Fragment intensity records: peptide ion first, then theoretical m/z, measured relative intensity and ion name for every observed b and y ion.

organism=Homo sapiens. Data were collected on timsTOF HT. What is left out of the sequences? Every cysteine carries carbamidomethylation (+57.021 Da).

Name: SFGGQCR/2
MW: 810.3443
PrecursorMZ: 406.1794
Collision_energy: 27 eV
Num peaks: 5
335.150 180 y2
463.208 100 y3
520.230 133 y4
577.251 999 y5
724.320 119 y6

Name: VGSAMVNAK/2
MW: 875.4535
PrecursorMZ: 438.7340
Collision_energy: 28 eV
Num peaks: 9
244.129 279 b3
315.166 406 b4
332.193 262 y3
431.261 635 y4
562.302 999 y5
633.339 330 y6
720.371 288 y7
730.355 423 b8
777.392 728 y8

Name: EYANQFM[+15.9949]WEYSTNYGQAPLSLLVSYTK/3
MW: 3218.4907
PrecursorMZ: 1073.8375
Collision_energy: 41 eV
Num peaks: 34
364.150 155 b3
411.224 304 y3
478.193 221 b4
498.256 475 y4
560.834 812 y10++
596.353 668 y11++
597.324 751 y5
606.252 585 b5
660.382 530 y12++
710.408 359 y6
753.320 309 b6
770.424 420 y14++
823.492 342 y7
827.446 502 y15++
877.970 453 y16++
900.356 359 b7
910.524 182 y8
921.486 690 y17++
1003.017 199 y18++
1023.608 375 y9
1067.539 475 y19++
1086.435 182 b8
1120.661 999 y10
1160.578 171 y20++
1191.698 789 y11
1215.478 403 b9
1307.630 309 y22++
1319.757 392 y12
1376.778 458 y13
1378.541 320 b10
1465.573 210 b11
1539.842 171 y14
1566.621 171 b12
1680.663 248 b13

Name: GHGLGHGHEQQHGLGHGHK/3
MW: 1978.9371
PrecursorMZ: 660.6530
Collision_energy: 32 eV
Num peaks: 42
252.109 539 b3
284.172 305 y2
341.193 323 y3
353.193 873 y7++
365.193 377 b4
377.181 526 b8++
421.723 557 y8++
422.215 353 b5
441.702 311 b9++
478.252 389 y4
505.731 461 b10++
535.274 389 y5
549.781 335 y10++
559.274 550 b6
569.760 784 b11++
614.302 999 y11++
616.295 425 b7
638.290 898 b12++
648.358 580 y6
666.801 389 b13++
682.832 485 y12++
705.379 431 y7
711.343 957 y13++
723.343 347 b14++
751.853 473 b15++
753.354 502 b8
779.872 413 y14++
808.383 335 y15++
820.383 718 b16++
842.438 425 y8
848.894 371 b17++
864.925 395 y16++
882.397 347 b9
893.436 879 y17++
917.423 293 b18++
970.497 383 y9
1010.455 215 b10
1098.555 473 y10
1138.514 293 b11
1275.573 245 b12
1364.657 467 y12
1502.700 197 b15

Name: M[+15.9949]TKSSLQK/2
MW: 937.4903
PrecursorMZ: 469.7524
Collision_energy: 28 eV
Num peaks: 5
275.171 545 y2
388.255 656 y3
475.287 999 y4
551.249 303 b5
664.333 434 b6

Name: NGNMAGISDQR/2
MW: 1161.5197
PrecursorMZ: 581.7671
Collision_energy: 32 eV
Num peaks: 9
303.178 250 y2
488.192 437 b5
505.237 999 y4
618.321 208 y5
675.342 548 y6
746.379 368 y7
877.420 284 y8
991.463 298 y9
1048.484 194 y10

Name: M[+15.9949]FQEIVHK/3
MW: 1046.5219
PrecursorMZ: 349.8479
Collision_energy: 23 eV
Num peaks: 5
284.172 699 y2
383.240 257 y3
496.324 999 y4
625.367 314 y5
764.365 221 b6

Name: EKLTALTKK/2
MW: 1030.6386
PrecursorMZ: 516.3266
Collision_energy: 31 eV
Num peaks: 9
275.208 758 y2
371.229 606 b3
376.255 312 y3
472.277 268 b4
489.340 999 y4
560.377 285 y5
661.424 473 y6
774.508 767 y7
885.540 259 b8

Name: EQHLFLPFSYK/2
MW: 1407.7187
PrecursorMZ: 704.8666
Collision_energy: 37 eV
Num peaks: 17
258.108 37 b2
310.176 111 y2
395.167 694 b3
397.208 185 y3
508.251 280 b4
544.277 102 y4
641.329 999 y5
655.320 167 b5
754.413 312 y6
768.404 134 b6
865.457 34 b7
901.482 649 y7
1012.525 79 b8
1014.566 364 y8
1099.557 75 b9
1151.625 110 y9
1262.620 25 b10

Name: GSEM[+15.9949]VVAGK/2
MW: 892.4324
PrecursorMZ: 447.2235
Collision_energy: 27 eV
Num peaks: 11
204.134 112 y2
274.103 178 b3
275.171 358 y3
374.240 833 y4
421.139 183 b4
473.308 999 y5
520.207 392 b5
619.276 151 b6
620.344 760 y6
690.313 136 b7
749.386 200 y7

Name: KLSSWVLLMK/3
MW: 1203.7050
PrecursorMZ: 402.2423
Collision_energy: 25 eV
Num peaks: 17
242.186 53 b2
252.664 93 y4++
278.153 506 y2
301.668 46 b5++
329.218 215 b3
351.203 81 b6++
391.237 536 y3
416.250 236 b4
482.270 81 y8++
504.321 999 y4
602.330 791 b5
603.390 362 y5
701.398 299 b6
789.469 51 y6
814.482 60 b7
876.501 23 y7
963.533 37 y8

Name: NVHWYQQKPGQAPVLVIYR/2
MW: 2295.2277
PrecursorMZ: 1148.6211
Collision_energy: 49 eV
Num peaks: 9
338.182 679 y2
537.257 242 b4
700.320 669 b5
762.487 301 y6
828.379 912 b6
956.437 466 b7
1084.532 999 b8
1212.710 291 y11
1340.805 485 y12

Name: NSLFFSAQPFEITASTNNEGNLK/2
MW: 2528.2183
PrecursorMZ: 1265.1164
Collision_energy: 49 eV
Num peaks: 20
315.166 327 b3
431.261 705 y4
462.235 672 b4
560.304 453 y5
609.303 965 b5
674.347 504 y6
696.335 378 b6
767.372 630 b7
788.390 638 y7
889.437 470 y8
895.431 999 b8
976.469 369 y9
992.484 327 b9
1047.506 437 y10
1139.552 630 b10
1148.554 353 y11
1268.595 495 b11
1390.681 453 y13
1482.726 285 b13
1634.802 705 y15